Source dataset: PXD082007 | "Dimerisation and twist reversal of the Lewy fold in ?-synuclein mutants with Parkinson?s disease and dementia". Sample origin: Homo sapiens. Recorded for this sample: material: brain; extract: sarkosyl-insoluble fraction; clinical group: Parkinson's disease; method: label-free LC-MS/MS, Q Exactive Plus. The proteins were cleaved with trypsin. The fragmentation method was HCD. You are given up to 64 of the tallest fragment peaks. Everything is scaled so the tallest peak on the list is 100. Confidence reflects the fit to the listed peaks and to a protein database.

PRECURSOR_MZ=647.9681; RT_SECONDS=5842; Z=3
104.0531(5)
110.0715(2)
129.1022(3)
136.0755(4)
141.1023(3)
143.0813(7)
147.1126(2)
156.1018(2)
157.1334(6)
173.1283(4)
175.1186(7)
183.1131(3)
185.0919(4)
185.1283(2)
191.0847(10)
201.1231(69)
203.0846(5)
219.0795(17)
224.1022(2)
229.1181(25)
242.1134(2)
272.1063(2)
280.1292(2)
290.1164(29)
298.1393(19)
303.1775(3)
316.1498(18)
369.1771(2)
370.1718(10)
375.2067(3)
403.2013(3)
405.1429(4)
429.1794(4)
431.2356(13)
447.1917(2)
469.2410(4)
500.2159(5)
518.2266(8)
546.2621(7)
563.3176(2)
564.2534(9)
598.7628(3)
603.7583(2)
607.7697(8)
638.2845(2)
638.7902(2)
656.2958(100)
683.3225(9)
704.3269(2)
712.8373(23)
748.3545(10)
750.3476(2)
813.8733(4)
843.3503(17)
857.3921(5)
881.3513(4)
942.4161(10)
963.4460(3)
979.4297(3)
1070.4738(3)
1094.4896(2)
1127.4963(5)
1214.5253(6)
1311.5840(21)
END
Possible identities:
- DLSMALPSGQVC[+57.0215]HDQQR: very strong, 99%
Modifications: carbamidomethylation on C12; Calculated mass: 1940.8833 Da; Error: -0.4 ppm; Share of listed intensity explained: 89%; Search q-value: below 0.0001; Species: Homo sapiens; Observed mass: 1940.882 Da; Order not shown by the fragments: D1-L2
Peak assignments:
- 104.05: immonium M
- 110.07: immonium H
- 157.13: int AL-28
- 175.12: y1
- 185.09: int PS
- 185.13: int AL
- 191.08: int SM-28
- 201.12: a2
- 203.08: int MA
- 219.08: int SM
- 224.10: int PSG-18
- 229.12: b2
- 242.11: int PSG
- 272.11: int SMA-18
- 290.12: int SMA
- 298.14: b3-18
- 303.18: y2
- 316.15: b3
- 370.17: int PSGQ
- 403.20: int LSMA
- 429.18: b4-18
- 431.24: y3
- 447.19: b4
- 469.24: int PSGQV
- 500.22: b5-18
- 518.23: b5
- 546.26: y4
- 564.25: y9^2
- 598.76: y10-18^2
- 607.77: y10^2
- 656.30: y11^2
- 683.32: y5
- 704.33: y12-17^2
- 712.84: y12^2
- 748.35: y13^2
- 813.87: y14^2
- 843.35: y6
- 857.39: y15^2
- 942.42: y7
- 1070.47: y8
- 1127.50: y9
- 1214.53: y10
- 1311.58: y11